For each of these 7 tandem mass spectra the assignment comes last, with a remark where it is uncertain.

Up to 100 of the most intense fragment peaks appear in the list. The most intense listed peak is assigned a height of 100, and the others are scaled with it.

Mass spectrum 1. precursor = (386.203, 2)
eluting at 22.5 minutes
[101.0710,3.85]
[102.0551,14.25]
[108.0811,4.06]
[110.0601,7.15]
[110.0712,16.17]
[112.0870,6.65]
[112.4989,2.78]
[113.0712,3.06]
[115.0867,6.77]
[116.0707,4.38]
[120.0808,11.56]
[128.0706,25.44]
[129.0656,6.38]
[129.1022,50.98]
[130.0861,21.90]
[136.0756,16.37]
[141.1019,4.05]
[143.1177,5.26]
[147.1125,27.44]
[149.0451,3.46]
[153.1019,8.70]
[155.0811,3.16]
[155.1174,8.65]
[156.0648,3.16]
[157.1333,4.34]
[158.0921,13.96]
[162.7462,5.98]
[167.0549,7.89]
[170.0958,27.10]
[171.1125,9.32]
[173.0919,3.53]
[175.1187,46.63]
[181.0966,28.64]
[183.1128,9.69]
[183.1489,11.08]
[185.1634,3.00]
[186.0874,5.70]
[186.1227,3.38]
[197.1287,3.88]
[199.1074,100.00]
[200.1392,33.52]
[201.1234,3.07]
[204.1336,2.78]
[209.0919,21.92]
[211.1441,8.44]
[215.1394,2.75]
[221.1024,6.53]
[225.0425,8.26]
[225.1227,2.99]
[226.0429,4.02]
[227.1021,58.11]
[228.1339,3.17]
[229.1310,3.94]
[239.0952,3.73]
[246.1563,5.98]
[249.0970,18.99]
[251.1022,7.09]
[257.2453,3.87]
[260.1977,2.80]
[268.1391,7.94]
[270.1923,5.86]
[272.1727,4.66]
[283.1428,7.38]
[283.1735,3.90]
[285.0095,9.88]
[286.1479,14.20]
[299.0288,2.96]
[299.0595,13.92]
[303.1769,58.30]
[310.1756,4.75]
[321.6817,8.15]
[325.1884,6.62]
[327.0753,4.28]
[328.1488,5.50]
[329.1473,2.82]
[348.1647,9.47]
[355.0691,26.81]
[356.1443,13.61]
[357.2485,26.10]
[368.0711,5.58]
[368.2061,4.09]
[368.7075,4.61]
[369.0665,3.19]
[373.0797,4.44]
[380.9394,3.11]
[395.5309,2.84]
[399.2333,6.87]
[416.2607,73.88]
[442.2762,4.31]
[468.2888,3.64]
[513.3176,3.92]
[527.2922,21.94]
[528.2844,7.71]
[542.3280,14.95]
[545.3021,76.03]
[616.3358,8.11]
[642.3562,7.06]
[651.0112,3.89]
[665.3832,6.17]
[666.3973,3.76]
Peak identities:
m/z 175.1187: y1+ +R
m/z 246.1563: y2+ +A
m/z 303.1769: y3+ +G
m/z 416.2607: y4+ +L
m/z 545.3021: y5+ +E
m/z 616.3358: y6+ +A
m/z 156.0648: b1+ +(+26)-E
m/z 227.1021: b2+ +A
m/z 356.1443: b3+ +E
m/z 158.0921: y1-NH3+
m/z 229.1310: y2-NH3+
m/z 286.1479: y3-NH3+
m/z 399.2333: y4-NH3+
m/z 527.2922: y5-H2O+
m/z 209.0919: b2-H2O+
m/z 128.0706: a1+
m/z 199.1074: a2+
m/z 328.1488: a3+
m/z 101.0710: int(GA-CO)
m/z 129.0656: int(GA)
m/z 143.1177: int(LG-CO)
m/z 171.1125: int(LG)
m/z 102.0551: immonium E
m/z 112.0870: immonium R-NH3
Best candidate: (+26)-EAELGAR
Assignment confidence: 0.85
Other candidates: other - 0.15
Monoisotopic mass: 770.3923 Da

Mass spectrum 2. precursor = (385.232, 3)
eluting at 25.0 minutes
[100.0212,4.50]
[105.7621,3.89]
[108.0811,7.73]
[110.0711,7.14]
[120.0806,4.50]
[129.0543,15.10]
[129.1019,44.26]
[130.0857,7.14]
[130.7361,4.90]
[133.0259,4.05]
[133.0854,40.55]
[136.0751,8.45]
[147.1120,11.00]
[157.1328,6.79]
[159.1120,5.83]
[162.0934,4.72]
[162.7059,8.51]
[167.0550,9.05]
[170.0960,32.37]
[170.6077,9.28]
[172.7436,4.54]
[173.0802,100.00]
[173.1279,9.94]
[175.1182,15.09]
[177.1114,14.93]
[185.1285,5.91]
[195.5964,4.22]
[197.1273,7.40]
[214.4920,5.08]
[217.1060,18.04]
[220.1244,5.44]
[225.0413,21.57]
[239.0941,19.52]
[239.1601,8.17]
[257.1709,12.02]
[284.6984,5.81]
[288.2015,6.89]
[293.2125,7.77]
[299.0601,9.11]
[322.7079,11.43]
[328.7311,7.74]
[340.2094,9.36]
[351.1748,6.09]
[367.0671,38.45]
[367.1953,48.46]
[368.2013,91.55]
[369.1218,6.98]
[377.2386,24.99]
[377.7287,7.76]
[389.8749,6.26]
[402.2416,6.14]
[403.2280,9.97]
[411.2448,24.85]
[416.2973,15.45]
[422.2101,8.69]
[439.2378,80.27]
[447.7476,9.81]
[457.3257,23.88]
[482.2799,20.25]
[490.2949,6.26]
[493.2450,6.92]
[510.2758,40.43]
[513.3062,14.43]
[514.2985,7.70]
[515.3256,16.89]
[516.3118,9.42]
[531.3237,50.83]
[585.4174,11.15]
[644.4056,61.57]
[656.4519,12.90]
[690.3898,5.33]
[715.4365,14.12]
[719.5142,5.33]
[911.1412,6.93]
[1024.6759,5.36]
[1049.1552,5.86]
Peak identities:
m/z 147.1120: y1+ +K
m/z 416.2973: y3+ +RL
m/z 531.3237: y4+ +D
m/z 644.4056: y5+ +L
m/z 322.7079: y5++
m/z 715.4365: y6+ +A
m/z 368.2013: b3+ +(+26)-RGQ
m/z 439.2378: b4+ +A
m/z 220.1244: b4++
m/z 510.2758: b5+ +A
m/z 447.7476: b8++ +LDR
m/z 129.1019: y1-H2O+
m/z 130.0857: y1-NH3+
m/z 513.3062: y4-H2O+
m/z 514.2985: y4-NH3+
m/z 351.1748: b3-NH3+
m/z 422.2101: b4-NH3+
m/z 493.2450: b5-NH3+
m/z 340.2094: a3+
m/z 411.2448: a4+
m/z 482.2799: a5+
Best candidate: (+26)-RGQAALDRLK
Assignment confidence: 0.80
Other candidates: other - 0.20

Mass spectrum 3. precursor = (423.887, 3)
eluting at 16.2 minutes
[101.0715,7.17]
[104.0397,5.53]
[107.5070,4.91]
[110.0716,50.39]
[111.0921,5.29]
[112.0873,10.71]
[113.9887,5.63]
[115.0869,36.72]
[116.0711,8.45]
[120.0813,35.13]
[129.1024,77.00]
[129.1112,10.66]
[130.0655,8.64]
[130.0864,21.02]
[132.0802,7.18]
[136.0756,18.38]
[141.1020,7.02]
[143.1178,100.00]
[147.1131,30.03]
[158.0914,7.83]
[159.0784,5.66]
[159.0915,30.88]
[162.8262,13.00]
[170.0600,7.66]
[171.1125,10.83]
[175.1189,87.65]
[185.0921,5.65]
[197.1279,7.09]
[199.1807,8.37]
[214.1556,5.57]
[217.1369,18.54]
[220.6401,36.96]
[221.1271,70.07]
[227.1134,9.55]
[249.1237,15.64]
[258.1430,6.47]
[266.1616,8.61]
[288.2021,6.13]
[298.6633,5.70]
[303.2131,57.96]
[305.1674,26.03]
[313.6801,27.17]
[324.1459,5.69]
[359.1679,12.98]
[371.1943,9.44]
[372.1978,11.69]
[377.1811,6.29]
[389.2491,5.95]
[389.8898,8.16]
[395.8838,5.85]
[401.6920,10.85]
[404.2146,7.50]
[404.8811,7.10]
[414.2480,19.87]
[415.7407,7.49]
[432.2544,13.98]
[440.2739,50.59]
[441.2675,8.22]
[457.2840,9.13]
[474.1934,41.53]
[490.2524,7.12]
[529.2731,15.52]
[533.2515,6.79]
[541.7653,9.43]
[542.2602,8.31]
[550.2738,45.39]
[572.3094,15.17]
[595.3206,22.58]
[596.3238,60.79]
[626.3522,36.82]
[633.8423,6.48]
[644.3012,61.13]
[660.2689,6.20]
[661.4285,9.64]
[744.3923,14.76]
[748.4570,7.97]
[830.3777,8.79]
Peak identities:
m/z 175.1189: y1+ +R
m/z 303.2131: y2+ +K
m/z 440.2739: y3+ +H
m/z 220.6401: y3++
m/z 626.3522: y4+ +W
m/z 313.6801: y4++
m/z 371.1943: y5++ +N(deam)
m/z 550.2738: y8++ +SRD
m/z 404.8811: y9+++ +I
m/z 171.1125: b2+ +GI
m/z 258.1430: b3+ +S
m/z 414.2480: b4+ +R
m/z 529.2731: b5+ +D
m/z 644.3012: b6+ +N(deam)
m/z 830.3777: b7+ +W
m/z 158.0914: y1-NH3+
m/z 305.1674: y4-NH3++
m/z 541.7653: y8-NH3++
m/z 143.1178: a2+
m/z 266.1616: int(HK)
m/z 324.1459: int(WH)
m/z 359.1679: int(SRD)
m/z 474.1934: int(SRDN(deam))
m/z 110.0716: immonium H
m/z 112.0873: immonium R-NH3
m/z 159.0915: immonium W
Best candidate: GISRDN(deam)WHKR
Assignment confidence: 0.99
Elemental formula: C54H84N20O16
Monoisotopic mass: 1268.6374 Da
From protein: Small ribosomal subunit protein eS8 (RPS8, P62241)

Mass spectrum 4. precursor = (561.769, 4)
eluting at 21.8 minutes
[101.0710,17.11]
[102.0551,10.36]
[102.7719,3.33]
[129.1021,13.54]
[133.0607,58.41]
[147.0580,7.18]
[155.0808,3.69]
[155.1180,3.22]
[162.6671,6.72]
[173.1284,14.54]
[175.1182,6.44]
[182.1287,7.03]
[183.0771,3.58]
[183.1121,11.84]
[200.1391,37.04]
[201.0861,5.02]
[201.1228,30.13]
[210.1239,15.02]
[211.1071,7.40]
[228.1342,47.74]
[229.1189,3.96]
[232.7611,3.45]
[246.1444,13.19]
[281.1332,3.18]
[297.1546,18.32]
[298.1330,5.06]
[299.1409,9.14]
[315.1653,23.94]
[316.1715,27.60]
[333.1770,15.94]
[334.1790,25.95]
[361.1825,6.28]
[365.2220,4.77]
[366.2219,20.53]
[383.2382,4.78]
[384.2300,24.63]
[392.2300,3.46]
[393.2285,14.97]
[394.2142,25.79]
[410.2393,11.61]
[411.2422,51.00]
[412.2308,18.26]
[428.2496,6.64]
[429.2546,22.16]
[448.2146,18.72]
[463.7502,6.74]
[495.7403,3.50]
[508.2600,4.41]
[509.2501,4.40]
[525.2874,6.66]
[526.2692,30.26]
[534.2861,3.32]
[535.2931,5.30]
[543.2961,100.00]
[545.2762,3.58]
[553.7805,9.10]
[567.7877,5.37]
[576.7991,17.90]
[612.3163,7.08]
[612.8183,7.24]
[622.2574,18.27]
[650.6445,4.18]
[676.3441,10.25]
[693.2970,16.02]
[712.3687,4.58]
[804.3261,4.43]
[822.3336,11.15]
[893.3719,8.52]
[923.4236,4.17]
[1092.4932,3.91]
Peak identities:
m/z 175.1182: y1+ +R
m/z 361.1825: y3+ +GE
m/z 448.2146: y4+ +S
m/z 622.2574: y5+ +C(pam)
m/z 693.2970: y6+ +A
m/z 822.3336: y7+ +E
m/z 893.3719: y8+ +A
m/z 463.7502: b9++
m/z 576.7991: b11++ +PE
m/z 612.3163: b12++ +A
m/z 676.3441: b13++ +Q
m/z 804.3261: y7-H2O+
m/z 567.7877: b11-H2O++
m/z 101.0710: immonium Q
m/z 102.0551: immonium E
m/z 612.8183: b12++ isotope
Best candidate: TKIKADPDGPEAQAEAC(pam)SGER
Assignment confidence: 0.40
Other candidates: other - 0.60

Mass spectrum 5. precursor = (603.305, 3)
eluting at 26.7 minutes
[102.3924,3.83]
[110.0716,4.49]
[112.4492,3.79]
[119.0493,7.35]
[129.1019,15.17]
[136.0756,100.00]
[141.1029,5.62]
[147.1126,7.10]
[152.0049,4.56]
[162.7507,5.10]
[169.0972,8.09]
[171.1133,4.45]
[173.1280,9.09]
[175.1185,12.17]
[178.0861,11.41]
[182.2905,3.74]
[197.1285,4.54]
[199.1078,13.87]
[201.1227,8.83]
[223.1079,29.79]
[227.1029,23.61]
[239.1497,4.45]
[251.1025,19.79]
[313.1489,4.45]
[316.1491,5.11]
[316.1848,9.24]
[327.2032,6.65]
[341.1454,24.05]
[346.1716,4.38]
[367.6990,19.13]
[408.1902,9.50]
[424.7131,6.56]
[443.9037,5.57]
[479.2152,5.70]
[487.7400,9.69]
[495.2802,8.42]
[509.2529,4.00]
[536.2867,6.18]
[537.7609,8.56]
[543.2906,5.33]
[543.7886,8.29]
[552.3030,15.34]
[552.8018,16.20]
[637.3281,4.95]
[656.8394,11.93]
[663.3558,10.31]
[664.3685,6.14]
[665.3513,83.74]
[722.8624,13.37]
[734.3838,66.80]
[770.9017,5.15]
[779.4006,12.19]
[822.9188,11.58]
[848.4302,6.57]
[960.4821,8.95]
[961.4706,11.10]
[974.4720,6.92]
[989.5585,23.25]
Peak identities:
m/z 147.1126: y1+ +K
m/z 408.1902: y3+ +SC(pam)
m/z 536.2867: y4+ +K
m/z 637.3281: y5+ +T
m/z 848.4302: y7+ +NP
m/z 424.7131: y7++
m/z 734.3838: b6+
m/z 367.6990: b6++
m/z 960.4821: b8+ +PE
m/z 537.7609: b9++ +N
m/z 129.1019: y1-H2O+
m/z 239.1497: b2-NH3+
m/z 313.1489: int(NPT)
m/z 316.1491: int(SLD)
m/z 327.2032: int(PTK)
m/z 341.1454: int(PEN)
m/z 479.2152: int(YSLD)
m/z 136.0756: immonium Y
Best candidate: VRYSLDPENPTKSC(pam)K
Assignment confidence: 0.75
Other candidates: other - 0.25

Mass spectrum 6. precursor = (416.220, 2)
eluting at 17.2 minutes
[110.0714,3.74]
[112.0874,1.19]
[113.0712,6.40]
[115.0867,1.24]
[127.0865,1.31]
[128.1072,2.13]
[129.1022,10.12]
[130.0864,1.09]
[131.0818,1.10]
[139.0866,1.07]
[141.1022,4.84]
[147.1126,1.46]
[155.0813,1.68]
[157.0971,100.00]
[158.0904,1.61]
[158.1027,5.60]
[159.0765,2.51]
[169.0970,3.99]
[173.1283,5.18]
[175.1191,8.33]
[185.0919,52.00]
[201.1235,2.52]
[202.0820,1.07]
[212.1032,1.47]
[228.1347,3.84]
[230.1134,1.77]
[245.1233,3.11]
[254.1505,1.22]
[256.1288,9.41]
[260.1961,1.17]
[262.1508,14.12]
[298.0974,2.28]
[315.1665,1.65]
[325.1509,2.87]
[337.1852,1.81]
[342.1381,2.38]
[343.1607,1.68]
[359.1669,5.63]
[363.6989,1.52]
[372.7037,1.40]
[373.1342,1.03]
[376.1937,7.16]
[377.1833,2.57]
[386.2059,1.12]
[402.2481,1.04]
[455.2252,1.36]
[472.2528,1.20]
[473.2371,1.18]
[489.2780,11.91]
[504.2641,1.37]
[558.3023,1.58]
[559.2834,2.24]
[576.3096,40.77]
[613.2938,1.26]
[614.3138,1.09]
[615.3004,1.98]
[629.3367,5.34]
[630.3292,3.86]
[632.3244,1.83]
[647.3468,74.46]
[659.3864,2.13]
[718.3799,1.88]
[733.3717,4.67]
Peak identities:
m/z 175.1191: y1+ +R
m/z 262.1508: y2+ +S
m/z 376.1937: y3+ +N
m/z 489.2780: y4+ +L
m/z 576.3096: y5+ +S
m/z 647.3468: y6+ +A
m/z 718.3799: y7+ +A
m/z 185.0919: b2+ +(+26)-SA
m/z 256.1288: b3+ +A
m/z 343.1607: b4+ +S
m/z 158.0904: y1-NH3+
m/z 245.1233: y2-NH3+
m/z 359.1669: y3-NH3+
m/z 472.2528: y4-NH3+
m/z 558.3023: y5-H2O+
m/z 559.2834: y5-NH3+
m/z 629.3367: y6-H2O+
m/z 325.1509: b4-H2O+
m/z 157.0971: a2+
m/z 228.1347: a3+
m/z 315.1665: a4+
m/z 131.0818: int(AS-CO)
m/z 159.0765: int(AS)
m/z 173.1283: int(SL-CO)
m/z 201.1235: int(SL)
m/z 202.0820: int(NS)
m/z 212.1032: int(AAS-H2O)
m/z 230.1134: int(AAS)
m/z 386.2059: int(ASLN)
m/z 112.0874: immonium R-NH3
Best candidate: (+26)-SAASLNSR
Assignment confidence: 0.80
Other candidates: other - 0.20

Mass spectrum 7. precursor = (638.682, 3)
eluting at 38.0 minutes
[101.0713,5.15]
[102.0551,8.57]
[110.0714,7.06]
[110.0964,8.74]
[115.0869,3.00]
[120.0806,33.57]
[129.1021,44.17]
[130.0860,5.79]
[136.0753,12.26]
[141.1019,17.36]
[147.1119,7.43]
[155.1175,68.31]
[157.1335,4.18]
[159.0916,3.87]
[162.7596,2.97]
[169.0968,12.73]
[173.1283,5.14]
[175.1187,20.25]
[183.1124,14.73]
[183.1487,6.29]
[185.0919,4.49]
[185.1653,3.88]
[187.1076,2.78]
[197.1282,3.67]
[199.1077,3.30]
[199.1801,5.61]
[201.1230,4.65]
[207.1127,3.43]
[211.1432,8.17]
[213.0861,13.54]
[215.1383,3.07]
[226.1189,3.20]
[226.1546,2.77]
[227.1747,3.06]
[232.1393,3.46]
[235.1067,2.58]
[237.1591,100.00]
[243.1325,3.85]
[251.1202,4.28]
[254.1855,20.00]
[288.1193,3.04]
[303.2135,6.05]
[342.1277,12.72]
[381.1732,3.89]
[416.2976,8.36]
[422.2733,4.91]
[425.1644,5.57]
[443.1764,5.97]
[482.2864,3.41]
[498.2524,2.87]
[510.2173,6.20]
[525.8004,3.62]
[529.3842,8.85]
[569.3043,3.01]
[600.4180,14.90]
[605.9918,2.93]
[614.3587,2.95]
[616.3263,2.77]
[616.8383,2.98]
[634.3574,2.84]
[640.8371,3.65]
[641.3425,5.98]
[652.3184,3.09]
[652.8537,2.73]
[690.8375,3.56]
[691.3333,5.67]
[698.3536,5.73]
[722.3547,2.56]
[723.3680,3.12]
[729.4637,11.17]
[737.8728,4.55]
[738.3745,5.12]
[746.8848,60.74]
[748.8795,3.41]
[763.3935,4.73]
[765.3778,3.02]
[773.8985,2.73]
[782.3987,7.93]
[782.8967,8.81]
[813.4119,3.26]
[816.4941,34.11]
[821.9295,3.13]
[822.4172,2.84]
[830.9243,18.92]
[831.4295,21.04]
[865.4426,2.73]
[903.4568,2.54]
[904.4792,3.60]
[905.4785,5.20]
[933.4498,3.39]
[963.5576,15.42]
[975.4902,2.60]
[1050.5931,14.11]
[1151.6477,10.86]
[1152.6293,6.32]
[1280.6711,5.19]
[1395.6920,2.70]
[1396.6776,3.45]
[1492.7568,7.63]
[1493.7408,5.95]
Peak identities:
m/z 175.1187: y1+ +R
m/z 303.2135: y2+ +K
m/z 416.2976: y3+ +L
m/z 529.3842: y4+ +L
m/z 600.4180: y5+ +A
m/z 729.4637: y6+ +E
m/z 816.4941: y7+ +S
m/z 963.5576: y8+ +F
m/z 482.2864: y8++
m/z 1050.5931: y9+ +S
m/z 525.8004: y9++
m/z 1151.6477: y10+ +T
m/z 1280.6711: y11+ +E
m/z 640.8371: y11++
m/z 1395.6920: y12+ +D
m/z 698.3536: y12++
m/z 1492.7568: y13+ +P
m/z 746.8848: y13++
m/z 782.3987: y14++ +A
m/z 830.9243: y15++ +P
m/z 254.1855: b2+ +(+26)-VK
m/z 422.2733: b4+ +PA
m/z 634.3574: b6+ +PD
m/z 763.3935: b7+ +E
m/z 737.8728: y13-H2O++
m/z 738.3745: y13-NH3++
m/z 773.8985: y14-NH3++
m/z 821.9295: y15-H2O++
m/z 822.4172: y15-NH3++
m/z 237.1591: b2-NH3+
m/z 933.4498: b9-H2O+
m/z 141.1019: int(PA-CO)
m/z 169.0968: int(PA)
m/z 185.0919: int(PD-CO)
m/z 199.1801: int(LL-CO)
m/z 207.1127: int(SF-CO)
m/z 213.0861: int(PD)
m/z 226.1546: int(KP)
m/z 227.1747: int(LL)
m/z 235.1067: int(SF)
m/z 288.1193: int(SEA)
m/z 342.1277: int(PDE)
m/z 381.1732: int(PAPD)
m/z 443.1764: int(PDET)
m/z 510.2173: int(PAPDE)
m/z 102.0551: immonium E
m/z 120.0806: immonium F
m/z 782.8967: y14++ isotope
m/z 831.4295: y15++ isotope
Best candidate: (+26)-VKPAPDETSFSEALLKR
Assignment confidence: 0.80
Other candidates: other - 0.20

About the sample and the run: The origin of the sample is Homo sapiens. The study examines PRMT5, a symmetric arginine dimethyltransferase, and its interacting nuclear and mitochondrial proteins in human cells, and evaluates arginine methylation of these partners. Recorded for this sample: treatment: untreated. enzyme=trypsin. The instrument in this experiment was Orbitrap Exploris 240; ions were fragmented by HCD.